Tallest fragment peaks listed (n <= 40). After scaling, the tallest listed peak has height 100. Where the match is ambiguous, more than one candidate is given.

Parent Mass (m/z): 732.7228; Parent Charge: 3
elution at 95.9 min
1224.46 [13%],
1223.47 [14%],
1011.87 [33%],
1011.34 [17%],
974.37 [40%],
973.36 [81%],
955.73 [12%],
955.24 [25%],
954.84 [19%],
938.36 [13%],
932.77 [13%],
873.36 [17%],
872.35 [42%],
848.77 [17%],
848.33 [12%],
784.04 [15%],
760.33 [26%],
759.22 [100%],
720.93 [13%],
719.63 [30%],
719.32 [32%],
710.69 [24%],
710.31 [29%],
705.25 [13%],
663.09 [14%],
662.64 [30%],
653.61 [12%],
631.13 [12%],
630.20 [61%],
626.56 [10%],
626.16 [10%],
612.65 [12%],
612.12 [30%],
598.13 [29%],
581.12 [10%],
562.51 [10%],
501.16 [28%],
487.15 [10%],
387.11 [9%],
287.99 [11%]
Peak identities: y2 = 287.99; y3 = 387.11; y4 = 501.16; y5 = 630.20; y6 = 759.22; y7 = 872.35; y8 = 973.36; y8²⁺ = 487.15; b6 = 581.12; b9 = 938.36; b10²⁺ = 562.51; b11 = 1223.47; b11²⁺ = 612.12; b12²⁺ = 662.64; b13²⁺ = 719.32; b14²⁺ = 784.04; b15²⁺ = 848.77; b17²⁺ = 954.84; b18²⁺ = 1011.87; b13-H2O²⁺ = 710.31; y5+i = 631.13; y6+i = 760.33; y7+i = 873.36; y8+i = 974.37; b11+i = 1224.46
Possible peptides:
1) AKNPGIDLEWVTLEENVLR (99%)
Modifications: none; Molecular formula: C98H158N26O31; Monoisotopic mass: 2195.1586 Da; Precursor error: -5.5 ppm; Intensity explained: 74%; Cleavages seen: 11 of 18; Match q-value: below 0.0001; Precursor neutral mass: 2195.147 Da; Residues the ladder does not order: A1-I6, D7-E9

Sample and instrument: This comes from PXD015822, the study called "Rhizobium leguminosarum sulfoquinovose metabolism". Taxon: Rhizobium cf. leguminosarum. The sample: material: whole cell lysate; treatment: sulfoquinovose. Digestion protease: trypsin. Peptides were fragmented with CID and the spectra were recorded on LTQ Orbitrap Elite. Low-resolution MS/MS; allow 0.5 m/z on fragment masses.